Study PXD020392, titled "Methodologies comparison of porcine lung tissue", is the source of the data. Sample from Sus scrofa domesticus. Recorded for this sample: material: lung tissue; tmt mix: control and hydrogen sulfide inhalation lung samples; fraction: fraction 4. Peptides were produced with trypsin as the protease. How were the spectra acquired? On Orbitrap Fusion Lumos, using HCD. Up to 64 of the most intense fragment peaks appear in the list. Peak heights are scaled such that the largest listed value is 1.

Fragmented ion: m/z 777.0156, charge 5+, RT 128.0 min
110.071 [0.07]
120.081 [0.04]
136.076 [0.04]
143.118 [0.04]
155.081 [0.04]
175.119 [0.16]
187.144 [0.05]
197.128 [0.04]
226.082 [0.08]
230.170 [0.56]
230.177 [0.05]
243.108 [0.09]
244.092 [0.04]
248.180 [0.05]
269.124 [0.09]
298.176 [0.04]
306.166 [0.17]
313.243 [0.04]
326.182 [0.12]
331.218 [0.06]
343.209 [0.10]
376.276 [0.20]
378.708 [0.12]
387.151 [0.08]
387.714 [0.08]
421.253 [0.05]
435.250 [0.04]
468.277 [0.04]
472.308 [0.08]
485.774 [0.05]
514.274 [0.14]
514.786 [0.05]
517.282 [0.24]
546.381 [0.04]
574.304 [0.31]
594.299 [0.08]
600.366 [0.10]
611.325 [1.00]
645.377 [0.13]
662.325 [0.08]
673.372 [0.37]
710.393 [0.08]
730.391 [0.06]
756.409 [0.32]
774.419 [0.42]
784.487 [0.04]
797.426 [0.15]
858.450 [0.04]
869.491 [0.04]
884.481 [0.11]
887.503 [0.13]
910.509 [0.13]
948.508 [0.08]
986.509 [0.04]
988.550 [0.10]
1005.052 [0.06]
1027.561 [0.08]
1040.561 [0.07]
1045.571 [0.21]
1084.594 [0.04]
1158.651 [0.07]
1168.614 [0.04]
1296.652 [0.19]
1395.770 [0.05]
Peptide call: [TMT6plex]-TADGVTLTGINQTGDQALQNK[TMT6plex]PSSDLSVPGNPAR
Confidence: secure, 99%
Modifications: a TMT 6/10/11-plex tag on the N-terminus and a TMT 6/10/11-plex tag on K21
Chemical formula: C158[13C]8H276N46[15N]2O58
Monoisotopic mass: 3880.0332 Da
Share of listed intensity explained: 80%
Bonds covered: 21 of 33
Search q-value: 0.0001
Peak identities:
| m/z | ion |
|---|---|
| 175.119 | y(1) +R |
| 343.209 | y(3) +PA |
| 514.274 | y(5) +GN |
| 611.325 | y(6) +P |
| 306.166 | y(6)++ |
| 710.393 | y(7) +V |
| 797.426 | y(8) +S |
| 910.509 | y(9) +L |
| 1296.652 | y(13) |
| 884.481 | y(15)++ +NK[TMT6plex] |
| 948.508 | y(16)++ +Q |
| 1005.052 | y(17)++ +L |
| 1040.561 | y(18)++ +A |
| 331.218 | b(1) +[TMT6plex]-T |
| 517.282 | b(3) +AD |
| 574.304 | b(4) +G |
| 673.372 | b(5) +V |
| 774.419 | b(6) +T |
| 887.503 | b(7) +L |
| 988.550 | b(8) +T |
| 1045.571 | b(9) +G |
| 1158.651 | b(10) +I |
| 326.182 | y(3)-NH3 |
| 594.299 | y(6)-NH3 |
| 756.409 | b(6)-H2O |
| 869.491 | b(7)-H2O |
| 1027.561 | b(9)-H2O |
| 645.377 | a(5) |
| 155.081 | int. PG |
| 197.128 | int. VP |
| 243.108 | int. NQ |
| 244.092 | int. DQ |
| 269.124 | int. PGN |
| 387.151 | int. PSSD |
| 472.308 | int. NK[TMT6plex] |
| 600.366 | int. QNK[TMT6plex] |
| 230.170 | intact tag |